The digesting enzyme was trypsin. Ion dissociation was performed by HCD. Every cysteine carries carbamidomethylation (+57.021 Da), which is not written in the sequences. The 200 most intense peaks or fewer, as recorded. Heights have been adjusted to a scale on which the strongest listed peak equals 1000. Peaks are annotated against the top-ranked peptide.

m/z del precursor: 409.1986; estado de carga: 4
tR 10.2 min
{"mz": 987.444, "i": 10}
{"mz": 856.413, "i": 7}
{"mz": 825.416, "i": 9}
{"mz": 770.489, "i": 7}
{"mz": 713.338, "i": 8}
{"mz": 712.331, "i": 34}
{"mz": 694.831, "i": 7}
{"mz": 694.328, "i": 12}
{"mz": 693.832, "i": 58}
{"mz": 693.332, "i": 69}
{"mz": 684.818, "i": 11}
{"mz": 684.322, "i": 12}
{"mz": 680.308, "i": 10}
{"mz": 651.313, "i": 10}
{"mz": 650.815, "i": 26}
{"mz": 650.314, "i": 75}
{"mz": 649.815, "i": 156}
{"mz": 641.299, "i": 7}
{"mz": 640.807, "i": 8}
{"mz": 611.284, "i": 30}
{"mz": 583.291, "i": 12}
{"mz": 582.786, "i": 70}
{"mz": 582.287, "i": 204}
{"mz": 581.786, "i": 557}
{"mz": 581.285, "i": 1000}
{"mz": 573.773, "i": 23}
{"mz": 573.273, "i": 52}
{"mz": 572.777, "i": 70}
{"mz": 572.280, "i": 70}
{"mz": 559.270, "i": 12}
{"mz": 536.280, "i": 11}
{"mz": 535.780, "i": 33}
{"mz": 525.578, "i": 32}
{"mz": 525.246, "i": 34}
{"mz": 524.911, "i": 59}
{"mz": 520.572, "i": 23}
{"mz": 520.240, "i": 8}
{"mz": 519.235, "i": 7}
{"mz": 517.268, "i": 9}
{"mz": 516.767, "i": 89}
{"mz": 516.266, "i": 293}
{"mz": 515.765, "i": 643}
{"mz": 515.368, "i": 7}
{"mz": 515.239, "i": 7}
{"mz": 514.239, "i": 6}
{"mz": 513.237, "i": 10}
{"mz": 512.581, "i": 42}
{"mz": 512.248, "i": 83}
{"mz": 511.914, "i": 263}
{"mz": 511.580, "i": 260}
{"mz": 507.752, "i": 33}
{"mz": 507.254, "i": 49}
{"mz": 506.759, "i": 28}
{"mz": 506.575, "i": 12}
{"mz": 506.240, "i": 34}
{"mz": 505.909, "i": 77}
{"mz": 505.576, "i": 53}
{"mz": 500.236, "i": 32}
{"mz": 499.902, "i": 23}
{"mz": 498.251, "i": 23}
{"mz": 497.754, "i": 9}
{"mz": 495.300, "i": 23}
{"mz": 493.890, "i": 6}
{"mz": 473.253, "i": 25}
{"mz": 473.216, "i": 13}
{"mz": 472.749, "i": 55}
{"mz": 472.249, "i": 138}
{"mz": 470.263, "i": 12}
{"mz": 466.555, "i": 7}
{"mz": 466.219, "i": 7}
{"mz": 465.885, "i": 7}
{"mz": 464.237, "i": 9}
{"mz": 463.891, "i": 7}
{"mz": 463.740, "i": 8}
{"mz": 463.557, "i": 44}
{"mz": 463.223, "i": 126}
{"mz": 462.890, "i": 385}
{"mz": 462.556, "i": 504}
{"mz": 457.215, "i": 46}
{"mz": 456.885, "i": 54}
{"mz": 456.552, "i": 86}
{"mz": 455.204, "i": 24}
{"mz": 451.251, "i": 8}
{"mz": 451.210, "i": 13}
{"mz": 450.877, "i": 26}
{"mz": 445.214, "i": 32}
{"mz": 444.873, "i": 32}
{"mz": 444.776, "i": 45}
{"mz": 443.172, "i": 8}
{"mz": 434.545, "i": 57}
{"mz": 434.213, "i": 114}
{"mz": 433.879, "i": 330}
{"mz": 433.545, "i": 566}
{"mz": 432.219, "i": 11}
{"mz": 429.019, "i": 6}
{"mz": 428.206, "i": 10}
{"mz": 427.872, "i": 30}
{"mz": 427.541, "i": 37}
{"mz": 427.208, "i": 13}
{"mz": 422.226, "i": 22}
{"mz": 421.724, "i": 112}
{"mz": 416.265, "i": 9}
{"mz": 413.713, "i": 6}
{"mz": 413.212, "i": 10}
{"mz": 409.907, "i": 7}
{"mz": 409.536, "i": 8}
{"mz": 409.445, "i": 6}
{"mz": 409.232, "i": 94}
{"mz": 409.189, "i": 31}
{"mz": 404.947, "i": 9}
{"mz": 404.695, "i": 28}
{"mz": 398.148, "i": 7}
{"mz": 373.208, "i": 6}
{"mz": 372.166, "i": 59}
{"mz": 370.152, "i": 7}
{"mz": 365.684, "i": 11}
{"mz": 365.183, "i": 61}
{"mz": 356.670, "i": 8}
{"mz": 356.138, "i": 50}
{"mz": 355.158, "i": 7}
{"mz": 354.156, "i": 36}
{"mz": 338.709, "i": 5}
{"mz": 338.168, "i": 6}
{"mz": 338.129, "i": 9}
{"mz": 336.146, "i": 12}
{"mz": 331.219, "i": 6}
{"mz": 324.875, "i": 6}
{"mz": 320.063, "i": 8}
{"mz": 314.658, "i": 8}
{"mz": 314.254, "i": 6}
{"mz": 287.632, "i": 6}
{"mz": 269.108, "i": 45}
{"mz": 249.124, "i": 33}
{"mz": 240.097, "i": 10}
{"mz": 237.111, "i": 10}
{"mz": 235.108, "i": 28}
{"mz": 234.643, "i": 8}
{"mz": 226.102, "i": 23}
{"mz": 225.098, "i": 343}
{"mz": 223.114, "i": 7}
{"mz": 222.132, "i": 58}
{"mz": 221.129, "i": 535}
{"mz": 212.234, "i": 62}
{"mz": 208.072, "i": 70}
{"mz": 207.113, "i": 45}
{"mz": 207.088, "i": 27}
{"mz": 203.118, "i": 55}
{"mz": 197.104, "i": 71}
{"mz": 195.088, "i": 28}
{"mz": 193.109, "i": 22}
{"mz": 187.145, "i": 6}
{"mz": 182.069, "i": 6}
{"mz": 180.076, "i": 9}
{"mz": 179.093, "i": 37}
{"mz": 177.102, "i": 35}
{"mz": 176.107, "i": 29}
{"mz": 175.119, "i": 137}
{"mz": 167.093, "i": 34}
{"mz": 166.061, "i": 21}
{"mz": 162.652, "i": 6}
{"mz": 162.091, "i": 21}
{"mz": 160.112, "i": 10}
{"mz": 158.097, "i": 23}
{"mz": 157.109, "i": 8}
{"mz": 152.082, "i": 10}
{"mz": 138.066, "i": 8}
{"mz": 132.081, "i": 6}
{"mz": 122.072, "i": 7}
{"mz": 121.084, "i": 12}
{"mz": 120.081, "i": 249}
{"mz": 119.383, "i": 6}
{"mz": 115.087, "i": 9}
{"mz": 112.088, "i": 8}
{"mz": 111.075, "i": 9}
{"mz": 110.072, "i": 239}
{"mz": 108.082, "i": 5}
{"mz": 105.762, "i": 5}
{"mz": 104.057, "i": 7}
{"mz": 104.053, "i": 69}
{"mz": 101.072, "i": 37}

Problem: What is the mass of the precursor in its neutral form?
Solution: Computed: 1632.765 Da. Method: (m/z − 1.00728) × 4.

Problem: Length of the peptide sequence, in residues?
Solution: The peptide is 13 residues long.

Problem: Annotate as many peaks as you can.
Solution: 104.053: immonium M, 110.072: immonium H, 111.075: immonium H isotope, 112.088: immonium R-17, 120.081: immonium F, 121.084: immonium F isotope, 157.109: y1-18, 175.119: y1, 197.104: int SH-28, 207.088: int SH-18, 207.113: int FS-28, 221.129: a2, 222.132: a2 isotope, 225.098: int SH, 226.102: int SH isotope, 234.643: y3(2+), 235.108: int FS, 237.111: b4(2+), 249.124: b2, 269.108: int HM, 314.658: y4(2+), 331.219: y2, 338.129: int SHM-18, 354.156: int FSH-18, 355.158: int FSH-18 isotope, 356.138: int SHM, 356.670: y5-17(2+), 365.183: y5(2+), 365.684: y5(2+) isotope, 372.166: int FSH, 404.695: precursor-18(4+), 404.947: precursor-18(4+) isotope, 413.212: y6-17(2+), 413.713: y6-17(2+) isotope, 421.724: y6(2+), 422.226: y6(2+) isotope, 433.545: y10(3+), 433.879: y10(3+) isotope, 434.213: y10(3+) 2nd isotope, 434.545: y10(3+) 3rd isotope, 443.172: int SHMS, 451.251: y3-17, 455.204: b4-18, 462.556: y11(3+), 462.890: y11(3+) isotope, 463.223: y11(3+) 2nd isotope, 463.557: y11(3+) 3rd isotope, 463.740: y7-17(2+), 464.237: y7-17(2+) isotope, 472.249: y7(2+), 472.749: y7(2+) isotope, 473.216: b4, 473.253: y7(2+) 2nd isotope, 506.759: y8-18(2+), 507.254: y8-17(2+), 507.752: y8-17(2+) isotope, 511.580: y12(3+), 511.914: y12(3+) isotope, 512.248: y12(3+) 2nd isotope, 512.581: y12(3+) 3rd isotope, 515.765: y8(2+), 516.266: y8(2+) isotope, 516.767: y8(2+) 2nd isotope, 517.268: y8(2+) 3rd isotope, 572.280: y9-18(2+), 572.777: y9-17(2+), 573.273: y9-17(2+) isotope, 573.773: y9-17(2+) 2nd isotope, 581.285: y9(2+), 581.786: y9(2+) isotope, 582.287: y9(2+) 2nd isotope, 582.786: y9(2+) 3rd isotope, 611.284: y4-17, 640.807: y10-18(2+), 641.299: y10-17(2+), 649.815: y10(2+), 650.314: y10(2+) isotope, 650.815: y10(2+) 2nd isotope, 651.313: y10(2+) 3rd isotope, 684.322: y11-18(2+), 684.818: y11-18(2+) isotope, 693.332: y11(2+), 693.832: y11(2+) isotope, 694.328: y11(2+) 2nd isotope, 694.831: y11(2+) 3rd isotope, 712.331: y5-17, 713.338: y5-17 isotope, 825.416: y6-17

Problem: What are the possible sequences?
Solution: TFSHMSTLTCHRR
Estimated confidence: 99%
Runners-up: n/a

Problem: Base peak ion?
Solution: The identity of the m/z 581.285 peak is y9(2+): the last 9 residues (MSTLTCHRR), charge 2+.